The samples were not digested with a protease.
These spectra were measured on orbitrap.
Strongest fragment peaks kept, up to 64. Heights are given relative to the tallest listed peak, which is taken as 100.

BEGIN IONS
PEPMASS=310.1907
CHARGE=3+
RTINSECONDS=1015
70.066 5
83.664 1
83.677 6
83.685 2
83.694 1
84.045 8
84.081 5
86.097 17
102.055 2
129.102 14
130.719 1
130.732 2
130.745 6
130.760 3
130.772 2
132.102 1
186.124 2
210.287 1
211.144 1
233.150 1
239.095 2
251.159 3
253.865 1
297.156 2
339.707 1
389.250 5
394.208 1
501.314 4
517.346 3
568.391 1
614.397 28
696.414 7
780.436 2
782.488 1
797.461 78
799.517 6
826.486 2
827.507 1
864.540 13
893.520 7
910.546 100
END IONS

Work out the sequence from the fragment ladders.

A neutral mass of 927.550 Da follows from the precursor at m/z 310.1907 with charge 3+.

y series, C-terminal residue first, counted from water plus a proton (19.018):
y1 132.102: +113.084 = L/I
y2 233.150: +101.048 = T
y3 389.250: +156.100 = R
y4 517.346: +128.096 = K
y5 614.397: +97.051 = P
y7 799.517: +185.120 = a mass that would fit G + K
MH+ - last y ion: 129.04 = E

In the b series, reading runs from the N-terminus and begins at a proton (1.007):
b? 696.414: +695.407 = residues not identified by this step
b? 797.461: +101.047 = T
From the last b ion to the whole peptide (MH+ - H2O): 113.09 = L/I

So far the sequence reads E[185.120 Da]PKRTL, with masses in place of the unread parts. L is written for L/I.

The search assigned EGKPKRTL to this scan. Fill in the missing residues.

GK weighs 185.116, for the gap of 185.120.
Calculated mass 927.550 Da; observed 927.550 Da.

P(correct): 0.99
Annotation:
132.102 y1
233.150 y2
389.250 y3
517.346 y4
614.397 y5
799.517 y7
696.414 b6
797.461 b7
186.124 y3-H2O^2+
782.488 y7-NH3
297.156 b3-H2O
394.208 b4-H2O
339.707 b6-H2O^2+
780.436 b7-NH3
102.055 a1
70.066 Imm-P
84.045 Imm-E-H2O
84.081 Imm-K-NH3
86.097 Imm-L/I